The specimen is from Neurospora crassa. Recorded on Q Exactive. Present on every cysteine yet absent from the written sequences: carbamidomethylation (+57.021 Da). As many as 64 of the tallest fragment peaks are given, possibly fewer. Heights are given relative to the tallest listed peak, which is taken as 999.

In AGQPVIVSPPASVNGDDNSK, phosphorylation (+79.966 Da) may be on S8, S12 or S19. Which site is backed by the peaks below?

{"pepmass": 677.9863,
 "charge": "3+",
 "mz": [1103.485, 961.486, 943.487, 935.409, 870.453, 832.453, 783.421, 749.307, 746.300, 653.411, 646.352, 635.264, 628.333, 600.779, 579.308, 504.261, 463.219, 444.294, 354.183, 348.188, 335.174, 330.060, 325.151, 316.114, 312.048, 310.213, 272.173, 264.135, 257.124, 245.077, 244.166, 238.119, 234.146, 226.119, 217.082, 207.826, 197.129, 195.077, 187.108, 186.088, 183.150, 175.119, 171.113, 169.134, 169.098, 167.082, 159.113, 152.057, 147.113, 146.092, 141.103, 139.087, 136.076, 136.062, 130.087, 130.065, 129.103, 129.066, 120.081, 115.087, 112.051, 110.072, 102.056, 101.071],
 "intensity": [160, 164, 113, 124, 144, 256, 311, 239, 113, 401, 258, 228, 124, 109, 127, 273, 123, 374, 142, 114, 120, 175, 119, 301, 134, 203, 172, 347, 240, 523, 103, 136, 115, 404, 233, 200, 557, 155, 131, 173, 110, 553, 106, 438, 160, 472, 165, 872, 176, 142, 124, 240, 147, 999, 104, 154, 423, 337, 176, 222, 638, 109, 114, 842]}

y12 2+ at 600.779 and y9 at 935.409 can be matched with the modification on S8, but not with it on S12. Modification at S8 explains y4 at 463.219, y7 at 749.307 and y9 at 935.409; modification at S19 does not. The modified site is S8, giving AGQPVIVS[Phospho]PPASVNGDDNSK.

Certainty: very high, 99%
Annotation: y1 at 147.113; y2 at 234.146; y3 at 348.188; y4 at 463.219; y6 at 635.264; y7 at 749.307; y9 at 935.409; y12 2+ at 600.779; b2 at 129.066; b3 at 257.124; y1-H2O at 129.103; y1-NH3 at 130.087; a2 at 101.071